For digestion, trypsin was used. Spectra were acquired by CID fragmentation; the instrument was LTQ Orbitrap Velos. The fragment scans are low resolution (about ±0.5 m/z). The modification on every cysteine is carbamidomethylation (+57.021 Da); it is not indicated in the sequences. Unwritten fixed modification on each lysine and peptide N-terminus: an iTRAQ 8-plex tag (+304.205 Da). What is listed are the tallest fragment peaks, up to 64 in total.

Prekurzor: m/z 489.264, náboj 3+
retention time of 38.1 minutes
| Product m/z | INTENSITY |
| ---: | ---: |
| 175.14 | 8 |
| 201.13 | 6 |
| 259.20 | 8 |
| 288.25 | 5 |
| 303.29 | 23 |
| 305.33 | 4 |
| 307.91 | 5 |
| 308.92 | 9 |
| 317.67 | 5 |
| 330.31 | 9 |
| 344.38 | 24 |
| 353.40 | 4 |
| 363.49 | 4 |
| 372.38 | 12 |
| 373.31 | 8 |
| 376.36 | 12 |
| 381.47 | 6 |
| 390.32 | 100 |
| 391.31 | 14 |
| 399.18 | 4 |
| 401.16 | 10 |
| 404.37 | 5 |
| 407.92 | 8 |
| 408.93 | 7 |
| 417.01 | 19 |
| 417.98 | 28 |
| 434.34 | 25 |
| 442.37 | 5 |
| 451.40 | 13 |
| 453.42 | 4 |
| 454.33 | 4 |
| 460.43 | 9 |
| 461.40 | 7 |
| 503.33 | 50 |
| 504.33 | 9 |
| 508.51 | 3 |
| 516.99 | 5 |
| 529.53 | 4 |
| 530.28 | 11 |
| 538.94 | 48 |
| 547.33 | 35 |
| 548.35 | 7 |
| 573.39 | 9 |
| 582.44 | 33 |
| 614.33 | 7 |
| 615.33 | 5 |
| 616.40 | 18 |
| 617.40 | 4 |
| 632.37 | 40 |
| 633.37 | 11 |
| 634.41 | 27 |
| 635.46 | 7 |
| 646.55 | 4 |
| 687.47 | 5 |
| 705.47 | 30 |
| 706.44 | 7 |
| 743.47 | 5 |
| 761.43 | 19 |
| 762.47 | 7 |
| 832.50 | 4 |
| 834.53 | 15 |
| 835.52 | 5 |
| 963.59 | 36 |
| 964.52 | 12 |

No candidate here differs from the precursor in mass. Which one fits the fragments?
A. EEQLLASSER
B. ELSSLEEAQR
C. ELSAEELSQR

C. The b and y ion matches total 4 for A, 14 for B and 17 for C.

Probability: 99%
Ion assignments:
- y1+, 175.14
- y2+, 303.29
- y3+, 390.32
- y4+, 503.33
- y5+, 632.37
- y6+, 761.43
- y6++, 381.47
- y7+, 832.50
- y7++, 417.01
- y8++, 460.43
- y9++, 516.99
- b1+, 434.34
- b2+, 547.33
- b3+, 634.41
- b4+, 705.47
- b5+, 834.53
- b5++, 417.98
- b6+, 963.59
- b7++, 538.94
- b8++, 582.44
- b9++, 646.55
- y6-H2O+, 743.47
- y8-H2O++, 451.40
- b3-H2O+, 616.40
- b4-H2O+, 687.47
- b8-H2O++, 573.39
- y6-H2O++ or y3-H2O+, 372.38
- y3+ isotope, 391.31
- y4+ isotope, 504.33
- b2+ isotope, 548.35
- b3-H2O+ isotope, 617.40
- y5+ isotope, 633.37
- b3+ isotope, 635.46
- b4+ isotope, 706.44
- y6+ isotope, 762.47
- b5+ isotope, 835.52
- b6+ isotope, 964.52